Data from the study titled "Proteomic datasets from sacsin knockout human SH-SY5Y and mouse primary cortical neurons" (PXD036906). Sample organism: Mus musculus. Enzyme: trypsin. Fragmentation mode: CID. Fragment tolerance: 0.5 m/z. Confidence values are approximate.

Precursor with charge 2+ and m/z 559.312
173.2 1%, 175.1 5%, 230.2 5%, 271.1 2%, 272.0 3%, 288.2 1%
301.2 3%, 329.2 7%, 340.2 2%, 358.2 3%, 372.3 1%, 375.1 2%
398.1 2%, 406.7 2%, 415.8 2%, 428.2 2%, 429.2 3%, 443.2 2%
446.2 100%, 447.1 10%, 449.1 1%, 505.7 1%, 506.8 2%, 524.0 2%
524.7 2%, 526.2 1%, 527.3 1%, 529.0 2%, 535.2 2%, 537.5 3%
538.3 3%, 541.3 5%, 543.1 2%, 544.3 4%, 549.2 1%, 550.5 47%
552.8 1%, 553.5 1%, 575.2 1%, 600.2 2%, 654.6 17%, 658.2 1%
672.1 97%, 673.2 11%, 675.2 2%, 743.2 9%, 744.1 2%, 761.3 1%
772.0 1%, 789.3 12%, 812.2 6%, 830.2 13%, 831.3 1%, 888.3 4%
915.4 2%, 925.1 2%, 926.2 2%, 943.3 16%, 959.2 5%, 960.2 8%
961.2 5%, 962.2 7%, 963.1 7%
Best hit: (tmt)-VNNDASLR
ID confidence: 0.99
Mods: a TMT 6/10/11-plex tag on the N-terminus; Calculated monoisotopic mass: 1116.6090 Da; Stretches of unproven order: N3-D4
Assignments: y1 175.1, y4 446.2, y6 675.2, y7 789.3, b1 329.2, b4 672.1, b5 743.2, b6 830.2, b7 943.3, y2-NH3 271.1, y3-NH3 358.2, y4-H2O 428.2, y4-NH3 429.2, y5-H2O 543.1, b6-H2O 812.2, a1 301.2, a7 915.4, precursor-H2O²⁺ 550.5, y4+i 447.1, b4+i 673.2, b5+i 744.1, b6+i 831.3